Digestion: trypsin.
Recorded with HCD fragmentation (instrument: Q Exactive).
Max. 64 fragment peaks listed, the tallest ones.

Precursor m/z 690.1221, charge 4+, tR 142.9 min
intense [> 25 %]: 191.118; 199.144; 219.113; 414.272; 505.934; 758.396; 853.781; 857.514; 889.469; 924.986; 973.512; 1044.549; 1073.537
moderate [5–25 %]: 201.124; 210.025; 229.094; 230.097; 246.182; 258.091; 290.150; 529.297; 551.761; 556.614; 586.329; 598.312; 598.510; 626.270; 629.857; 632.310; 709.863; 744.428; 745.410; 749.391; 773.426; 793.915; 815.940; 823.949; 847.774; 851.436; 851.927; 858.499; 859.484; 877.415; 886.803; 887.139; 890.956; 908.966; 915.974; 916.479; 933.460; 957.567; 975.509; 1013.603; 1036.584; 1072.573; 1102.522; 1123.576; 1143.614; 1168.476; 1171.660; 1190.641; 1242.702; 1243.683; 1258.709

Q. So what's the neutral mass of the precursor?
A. (m/z − 1.00728) × 4 = 2756.459 Da.

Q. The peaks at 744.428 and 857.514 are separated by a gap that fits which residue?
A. The gap is 113.086, which matches leucine or isoleucine (L/I), residue mass 113.084.

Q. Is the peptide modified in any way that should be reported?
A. Yes. Modification list: carbamidomethylation on C14.

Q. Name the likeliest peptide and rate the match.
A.
1. VVGGFDRVLLDAPC(+57.02)SGTGVISKDPAVK - high, 99%

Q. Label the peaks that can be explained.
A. b2 (199.144), internal IS (201.124), internal PC(+57.02)-CO (230.097), y2 (246.182), internal PC(+57.02) (258.091), y4 (414.272), y15+++ (505.934), y5 (529.297), b11++ (586.329), y13++ (629.857), y14++ (709.863), y7 (744.428), y15-H2O++ (749.391), y15++ (758.396), b15++ (793.915), y17++ (851.436), y25+++ (853.781), y8 (857.514), y26+++ (886.803), y26+++ isotope (887.139), y10 (1013.603), b11 (1171.660), y13 (1258.709)

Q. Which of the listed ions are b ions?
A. b2, b11 and b15.

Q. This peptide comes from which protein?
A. 28S rRNA (cytosine-C(5))-methyltransferase (Nop2, Q922K7), residues 435 to 461.

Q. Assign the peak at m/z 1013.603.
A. The peak at m/z 1013.603 is assigned to y10, which represents the last 10 residues (GVISKDPAVK), charge 1+.